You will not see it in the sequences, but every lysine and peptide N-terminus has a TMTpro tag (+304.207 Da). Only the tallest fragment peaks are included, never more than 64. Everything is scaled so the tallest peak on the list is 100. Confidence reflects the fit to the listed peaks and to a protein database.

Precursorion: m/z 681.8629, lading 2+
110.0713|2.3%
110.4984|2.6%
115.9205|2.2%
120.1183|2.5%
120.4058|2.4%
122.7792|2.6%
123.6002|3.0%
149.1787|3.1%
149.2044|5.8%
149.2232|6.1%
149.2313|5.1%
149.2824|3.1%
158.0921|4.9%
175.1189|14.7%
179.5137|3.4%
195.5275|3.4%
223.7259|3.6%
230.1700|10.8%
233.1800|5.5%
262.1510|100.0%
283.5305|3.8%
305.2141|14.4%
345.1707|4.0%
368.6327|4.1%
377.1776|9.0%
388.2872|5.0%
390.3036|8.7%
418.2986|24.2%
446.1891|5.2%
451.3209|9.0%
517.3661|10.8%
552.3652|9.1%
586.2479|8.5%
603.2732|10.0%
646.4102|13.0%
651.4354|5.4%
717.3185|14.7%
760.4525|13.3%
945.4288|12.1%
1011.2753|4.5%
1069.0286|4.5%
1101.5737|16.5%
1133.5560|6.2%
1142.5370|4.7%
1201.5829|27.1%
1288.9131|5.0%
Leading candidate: IVENPEDSR
Reliability: 99%
Calculated mass: 1361.7111 Da
Intensity explained: 62%
Cleavages seen: 7 of 8
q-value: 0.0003
From protein: Small ribosomal subunit protein uS15m (Mrps15, Q9DC71)
Taxon: Mus musculus
Residues the ladder does not order: P5-E6
Fragment ions:
262.15: y2
418.30: b1
1101.57: b7
175.12: y1
717.32: y6
305.21: tag ion
760.45: b4
646.41: b3
945.43: y8
517.37: b2
603.27: y5
377.18: y3
390.30: a1
586.25: y5-NH3
158.09: y1-NH3

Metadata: The specimen is from Mus musculus. Sample details: strain: C57BL/6J; genotype: wild type; mixed in run: ages 6, 15, 24 and 30 months. The enzyme used for digestion was trypsin. Acquisition instrument: Orbitrap Fusion Lumos.